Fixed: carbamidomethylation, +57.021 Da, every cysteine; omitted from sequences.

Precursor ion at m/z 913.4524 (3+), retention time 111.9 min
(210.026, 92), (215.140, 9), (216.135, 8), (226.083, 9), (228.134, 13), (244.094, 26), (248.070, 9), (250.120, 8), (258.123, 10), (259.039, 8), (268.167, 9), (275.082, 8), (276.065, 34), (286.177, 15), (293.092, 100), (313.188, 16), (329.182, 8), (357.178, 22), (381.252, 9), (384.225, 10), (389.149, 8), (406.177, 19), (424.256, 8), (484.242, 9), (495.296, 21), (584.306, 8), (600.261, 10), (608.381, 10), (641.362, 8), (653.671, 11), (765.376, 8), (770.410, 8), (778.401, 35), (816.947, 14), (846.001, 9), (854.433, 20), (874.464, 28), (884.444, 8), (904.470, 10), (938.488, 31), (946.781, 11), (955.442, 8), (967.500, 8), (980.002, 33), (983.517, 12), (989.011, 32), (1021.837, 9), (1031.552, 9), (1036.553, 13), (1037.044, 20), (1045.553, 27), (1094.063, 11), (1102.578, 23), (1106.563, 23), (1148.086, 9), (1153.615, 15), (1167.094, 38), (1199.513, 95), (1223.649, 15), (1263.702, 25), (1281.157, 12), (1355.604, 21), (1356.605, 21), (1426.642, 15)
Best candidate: LAQAKEENVGLHQTLDQTLNELNC
Est. probability: 99%
Modified residues: only the fixed ones | Chemical formula: C114H188N34O42S | Monoisotopic mass: 2737.3341 Da | Bonds covered: 15 of 23 | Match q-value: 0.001 | Protein: Tropomyosin alpha-4 chain (TPM4, P67936) | Location: 224-247 | Specificity: one end was not made by the enzyme
Annotated peaks:
TL internal 215.140
EN-H2O internal 226.083
LN internal 228.134
EN internal 244.094
y2-H2O 275.082
y2-NH3 276.065
y2 293.092
b3 313.188
AKE internal 329.182
LDQ internal 357.178
b4 384.225
y3-NH3 389.149
y3 406.177
b5-NH3 495.296
b6 641.362
b7 770.410
b15²⁺ 816.947
b16²⁺ 874.464
b8 884.444
b17²⁺ 938.488
b18-H2O²⁺ 980.002
b9 983.517
b18²⁺ 989.011
b19-H2O²⁺ 1036.553
b19-NH3²⁺ 1037.044
b19²⁺ 1045.553
b20-NH3²⁺ 1094.063
b20²⁺ 1102.578
b11 1153.615
b21²⁺ 1167.094
b22²⁺ 1223.649

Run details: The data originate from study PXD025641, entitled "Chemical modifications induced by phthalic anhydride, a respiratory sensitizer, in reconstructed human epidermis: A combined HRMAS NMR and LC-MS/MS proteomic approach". The specimen is from Homo sapiens. Experimental condition: material: reconstructed human epidermis. The digest was prepared with trypsin. Acquired on Q Exactive HF.